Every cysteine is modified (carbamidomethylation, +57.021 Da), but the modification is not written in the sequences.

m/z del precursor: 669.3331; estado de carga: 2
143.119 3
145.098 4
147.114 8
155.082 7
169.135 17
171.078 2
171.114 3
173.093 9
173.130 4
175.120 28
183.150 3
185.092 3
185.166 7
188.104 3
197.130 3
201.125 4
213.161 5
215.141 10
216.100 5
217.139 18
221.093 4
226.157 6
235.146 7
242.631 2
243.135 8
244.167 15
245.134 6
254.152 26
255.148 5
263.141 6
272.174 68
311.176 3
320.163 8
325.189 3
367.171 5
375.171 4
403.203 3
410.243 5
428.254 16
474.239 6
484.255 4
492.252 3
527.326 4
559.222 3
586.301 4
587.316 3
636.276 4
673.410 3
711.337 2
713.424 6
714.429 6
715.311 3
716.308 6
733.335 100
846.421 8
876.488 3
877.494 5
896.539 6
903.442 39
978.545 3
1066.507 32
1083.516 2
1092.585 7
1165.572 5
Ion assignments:
143.119  int GI-CO
145.098  a2
155.082  b2-H2O
171.114  int GI
173.093  b2
173.130  int TV-CO
175.120  y1
185.092  int PS
201.125  int TV
221.093  int YG
235.146  int VY-CO
244.167  a3
254.152  b3-H2O
263.141  int VY
320.163  int VYG
367.171  y6^2
474.239  b5-H2O
492.252  b5
559.222  int PSCVD
636.276  y5
716.308  y6-NH3
733.335  y6
846.421  y7
903.442  y8
1066.507  y9
1165.572  y10
Peptide call: ATVYGIPSCVDR
Certainty: 99%
Molecular formula: C57H92N16O19S | Calculated monoisotopic mass: 1336.6445 Da | Explained intensity: 56% | Protein: E1 ubiquitin-activating enzyme (A0A8R2AJ07) | Location: 764-775 | Species: Bombyx mori | Measured neutral mass: 1336.652 Da | Stretches of unproven order: A1-T2, S8-D11

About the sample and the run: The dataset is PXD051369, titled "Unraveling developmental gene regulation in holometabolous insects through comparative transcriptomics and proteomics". The biological material was derived from Bombyx mori. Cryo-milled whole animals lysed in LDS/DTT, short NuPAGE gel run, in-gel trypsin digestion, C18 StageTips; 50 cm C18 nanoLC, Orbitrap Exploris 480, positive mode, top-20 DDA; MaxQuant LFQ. Experimental condition: material: whole animal; time: egg, freshly laid (white); stage: egg. Proteins were proteolysed with trypsin. Spectra were recorded on Orbitrap Exploris 480 using HCD fragmentation.